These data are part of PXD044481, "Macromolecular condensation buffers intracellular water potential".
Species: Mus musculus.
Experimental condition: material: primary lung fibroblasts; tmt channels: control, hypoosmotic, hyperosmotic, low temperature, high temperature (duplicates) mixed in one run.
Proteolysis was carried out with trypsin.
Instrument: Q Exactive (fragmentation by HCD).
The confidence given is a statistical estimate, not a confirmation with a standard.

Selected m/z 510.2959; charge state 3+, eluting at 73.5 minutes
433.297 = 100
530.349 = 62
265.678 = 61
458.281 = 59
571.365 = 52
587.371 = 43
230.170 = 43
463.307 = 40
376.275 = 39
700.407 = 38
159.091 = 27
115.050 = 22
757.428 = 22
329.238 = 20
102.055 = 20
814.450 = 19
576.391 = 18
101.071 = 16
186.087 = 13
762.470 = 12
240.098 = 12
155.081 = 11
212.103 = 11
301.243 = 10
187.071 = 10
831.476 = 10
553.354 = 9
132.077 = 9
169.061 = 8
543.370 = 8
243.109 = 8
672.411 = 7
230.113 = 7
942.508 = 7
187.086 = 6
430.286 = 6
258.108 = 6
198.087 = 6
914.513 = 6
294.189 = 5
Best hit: (tmt)-VELEGGQGPGK(tmt)
Probability correct: 0.99
Mods: a TMT 6/10/11-plex tag on the N-terminus and a TMT 6/10/11-plex tag on K11 | Molecular formula: C61[13C]8H115N15[15N]2O21 | Share of listed intensity explained: 83% | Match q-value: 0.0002 | Source protein: Integrin alpha-7 (Itga7, Q61738) | Location: 925-935 | Taxon: Mus musculus | Observed mass: 1527.866 Da | Stretches of unproven order: none
Peak identities: 376.275 y1+; 433.297 y2+; 530.349 y3+; 265.678 y3++; 587.371 y4+; 294.189 y4++; 329.238 b1+; 458.281 b2+; 571.365 b3+; 700.407 b4+; 757.428 b5+; 814.450 b6+; 942.508 b7+; 553.354 b3-H2O+; 301.243 a1+; 430.286 a2+; 543.370 a3+; 672.411 a4+; 914.513 a7+; 115.050 internal GG; 155.081 internal GP; 169.061 internal EG-H2O; 186.087 internal GQ; 187.071 internal EG; 212.103 internal GPG; 243.109 internal GGQ; 101.071 Q immonium; 102.055 E immonium; 230.170 intact tag